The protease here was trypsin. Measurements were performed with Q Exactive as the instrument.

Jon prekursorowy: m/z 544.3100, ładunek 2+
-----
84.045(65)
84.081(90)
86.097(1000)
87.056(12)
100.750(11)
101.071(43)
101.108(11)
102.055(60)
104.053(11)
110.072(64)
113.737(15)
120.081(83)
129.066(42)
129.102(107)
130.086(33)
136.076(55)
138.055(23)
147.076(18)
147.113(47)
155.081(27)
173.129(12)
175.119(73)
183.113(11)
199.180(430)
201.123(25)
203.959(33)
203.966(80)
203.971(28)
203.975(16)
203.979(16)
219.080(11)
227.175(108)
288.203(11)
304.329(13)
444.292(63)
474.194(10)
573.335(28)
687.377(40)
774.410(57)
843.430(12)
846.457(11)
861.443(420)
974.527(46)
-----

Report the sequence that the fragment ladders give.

With a charge of 2+, the precursor at m/z 544.3100 amounts to 1086.605 Da as a neutral molecule.

y ladder (C-terminus first), start = water + proton (19.018):
y1 175.119: +156.101 = R
y2 288.203: +113.084 = L/I
y 444.292: +156.089 = possibly R, or G + V
y 573.335: +129.043 = E
y 687.377: +114.042 = N
y 774.410: +87.033 = S
y 861.443: +87.033 = S
y 974.527: +113.084 = L/I
Beyond the last y ion, up to the whole peptide (MH+): 113.09 = L/I

The steps fix LLSSNE[156.089]LR, where a mass stands for residues that they leave open. L = Leu or Ile.

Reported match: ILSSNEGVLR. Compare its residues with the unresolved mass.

GV accounts for the 156.089 gap (calc. 156.090).
Its calculated mass is 1086.603 Da, and the precursor gives 1086.605.

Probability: 99%
Peak identities: immonium L/I 86.097, a2 199.180, y8 861.443, b2 227.175, y1 175.119, immonium E-H2O 84.045, y4 444.292, immonium E 102.055, y7 774.410, y9 974.527, y6 687.377, y5 573.335, LS internal 201.123, y8-H2O 843.430, LS-CO internal 173.129, immonium N 87.056, y2 288.203, LS-H2O internal 183.113